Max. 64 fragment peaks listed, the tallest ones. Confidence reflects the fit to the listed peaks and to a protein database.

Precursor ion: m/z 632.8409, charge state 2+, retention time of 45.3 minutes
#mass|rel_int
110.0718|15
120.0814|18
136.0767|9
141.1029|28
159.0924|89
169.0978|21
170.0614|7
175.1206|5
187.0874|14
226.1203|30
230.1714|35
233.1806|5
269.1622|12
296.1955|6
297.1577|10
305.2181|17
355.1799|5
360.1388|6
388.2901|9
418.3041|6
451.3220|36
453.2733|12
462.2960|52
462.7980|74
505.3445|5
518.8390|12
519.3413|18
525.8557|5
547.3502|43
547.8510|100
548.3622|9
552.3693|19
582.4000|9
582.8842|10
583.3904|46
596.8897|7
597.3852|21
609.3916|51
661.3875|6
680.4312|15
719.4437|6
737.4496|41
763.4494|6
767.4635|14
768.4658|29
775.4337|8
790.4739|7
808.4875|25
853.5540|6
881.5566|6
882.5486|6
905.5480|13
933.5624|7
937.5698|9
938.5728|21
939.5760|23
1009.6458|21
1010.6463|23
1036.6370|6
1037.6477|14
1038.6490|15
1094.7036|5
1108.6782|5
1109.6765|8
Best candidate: (ac)-MWPAGAGTK(tmtpro) - 0.99
Modified residues: acetylation on the N-terminus and a TMTpro tag on K9
Calculated monoisotopic mass: 1263.6606 Da
Mass error: +5.2 ppm
From protein: NACHT and WD repeat domain-containing protein 2 (Nwd2, Q6P5U7)
Location: 1-9
Measured neutral mass: 1263.667 Da
Residues the ladder does not order: M1-W2
What each peak is: {"159.09": "imm W", "609.39": "y3", "737.45": "y5", "451.32": "y1", "226.12": "int(PAG)", "808.49": "y6", "552.37": "y2", "305.22": "whole tag", "680.43": "y4", "905.55": "y7", "453.27": "y7++", "297.16": "int(PAGA)", "790.47": "y6-H2O", "360.14": "b2", "719.44": "y5-H2O", "355.18": "int(WPA)"}

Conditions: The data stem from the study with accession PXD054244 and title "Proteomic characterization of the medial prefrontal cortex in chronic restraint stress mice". Species: Mus musculus. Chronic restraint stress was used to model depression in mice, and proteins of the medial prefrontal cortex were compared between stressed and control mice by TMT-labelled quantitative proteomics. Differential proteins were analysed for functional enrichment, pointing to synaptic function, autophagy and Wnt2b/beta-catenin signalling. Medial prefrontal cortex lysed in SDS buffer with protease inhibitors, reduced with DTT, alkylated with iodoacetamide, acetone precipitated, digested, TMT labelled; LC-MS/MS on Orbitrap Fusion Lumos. The sample: material: medial prefrontal cortex. Proteins were proteolysed with trypsin. Data acquired on Orbitrap Fusion Lumos.